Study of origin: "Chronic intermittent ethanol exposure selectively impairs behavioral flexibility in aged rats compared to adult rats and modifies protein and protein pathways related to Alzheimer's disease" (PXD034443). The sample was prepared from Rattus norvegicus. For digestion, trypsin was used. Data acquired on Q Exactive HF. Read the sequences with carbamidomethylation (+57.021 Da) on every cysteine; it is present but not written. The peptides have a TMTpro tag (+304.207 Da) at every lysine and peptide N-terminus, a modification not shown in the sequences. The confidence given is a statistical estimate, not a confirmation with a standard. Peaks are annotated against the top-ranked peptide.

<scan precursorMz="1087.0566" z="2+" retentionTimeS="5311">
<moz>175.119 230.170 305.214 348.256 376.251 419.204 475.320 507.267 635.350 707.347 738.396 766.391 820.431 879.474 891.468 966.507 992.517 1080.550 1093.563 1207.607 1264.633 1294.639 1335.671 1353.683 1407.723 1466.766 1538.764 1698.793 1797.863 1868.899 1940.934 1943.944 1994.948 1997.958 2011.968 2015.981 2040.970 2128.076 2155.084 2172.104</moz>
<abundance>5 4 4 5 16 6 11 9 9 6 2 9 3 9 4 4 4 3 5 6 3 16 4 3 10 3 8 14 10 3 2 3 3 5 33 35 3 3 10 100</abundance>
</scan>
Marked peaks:
y1 +R 175.119
y4 +AW(kyn)A 507.267
y6 +AE 707.347
y7 +I 820.431
y8 +A 891.468
y9 +T 992.517
y10 +T 1093.563
y11 +N 1207.607
y12 +S 1294.639
y13 +L 1407.723
y14 +M 1538.764
y15 +C 1698.793
y16 +V 1797.863
b1 +A 376.251
b2 +V 475.320
b3 +C 635.350
b4 +M 766.391
b5 +L 879.474
b6 +S 966.507
b7 +N 1080.550
b10 +TTA 1353.683
b11 +I 1466.766
y3-17 419.204
b9-18 1264.633
b10-18 1335.671
a1 348.256
a4 738.396
tag ion 305.214
Peptide: AVCMLSNTTAIAEAW(kyn)AR (confidence 85%)
Modified residues: oxidation to kynurenine on W15; Formula: C86[13C]7H154N24[15N]2O29S2; Calculated monoisotopic mass: 2172.0992 Da; Matched intensity: 48%